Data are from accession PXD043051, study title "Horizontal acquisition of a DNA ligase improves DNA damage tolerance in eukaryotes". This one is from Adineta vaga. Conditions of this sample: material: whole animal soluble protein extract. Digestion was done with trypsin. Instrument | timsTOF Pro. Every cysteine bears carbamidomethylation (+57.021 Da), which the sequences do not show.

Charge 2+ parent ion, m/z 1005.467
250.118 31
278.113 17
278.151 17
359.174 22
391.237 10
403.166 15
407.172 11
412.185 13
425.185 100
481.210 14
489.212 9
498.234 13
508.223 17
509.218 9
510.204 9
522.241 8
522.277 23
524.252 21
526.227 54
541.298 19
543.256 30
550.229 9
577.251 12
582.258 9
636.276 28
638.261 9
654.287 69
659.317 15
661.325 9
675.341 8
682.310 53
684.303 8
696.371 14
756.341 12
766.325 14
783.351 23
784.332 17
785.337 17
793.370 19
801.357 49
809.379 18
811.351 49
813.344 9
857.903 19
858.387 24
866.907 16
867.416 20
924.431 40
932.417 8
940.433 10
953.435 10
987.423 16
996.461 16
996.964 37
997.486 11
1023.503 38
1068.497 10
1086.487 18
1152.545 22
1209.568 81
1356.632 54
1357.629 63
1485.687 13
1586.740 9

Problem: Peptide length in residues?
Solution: Residue count: 16.

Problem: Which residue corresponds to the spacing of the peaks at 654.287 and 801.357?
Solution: The peaks are 147.070 apart, matching phenylalanine (F) with residue mass 147.068.

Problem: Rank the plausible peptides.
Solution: NYFTQFGEVLECMIMK, probability 0.99

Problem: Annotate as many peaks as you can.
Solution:
| m/z | ion |
|---|---|
| 250.118 | a2 |
| 278.113 | b2 |
| 278.151 | y2 |
| 391.237 | y3 |
| 403.166 | int LEC |
| 407.172 | b3-H2O |
| 412.185 | int YFT |
| 425.185 | b3 |
| 498.234 | a4 |
| 508.223 | b4-H2O |
| 522.277 | y4 |
| 524.252 | int FTQF |
| 526.227 | b4 |
| 636.276 | b5-H2O |
| 654.287 | b5 |
| 682.310 | y5 |
| 783.351 | b6-H2O |
| 784.332 | b6-NH3 |
| 793.370 | y13++ |
| 801.357 | b6 |
| 811.351 | y6 |
| 857.903 | y14-H2O++ |
| 866.907 | y14++ |
| 867.416 | y14++ isotope |
| 924.431 | y7 |
| 987.423 | b8 |
| 996.461 | precursor-H2O++ |
| 996.964 | precursor-H2O++ isotope |
| 1023.503 | y8 |
| 1086.487 | b9 |
| 1152.545 | y9 |
| 1209.568 | y10 |
| 1356.632 | y11 |
| 1357.629 | y11 isotope |

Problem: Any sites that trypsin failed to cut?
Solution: No site was missed.

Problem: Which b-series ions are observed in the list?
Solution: b2, b3, b4, b5, b6, b8 and b9.

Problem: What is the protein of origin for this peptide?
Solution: RRM domain-containing protein (EDS130_LOCUS36964, A0A815LTC6, Adineta ricciae), residues 117 to 132; it is shared, with other genes numbering 11.

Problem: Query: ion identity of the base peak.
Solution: The identity of the m/z 425.185 peak is b3: the first 3 residues (NYF), charge 1+.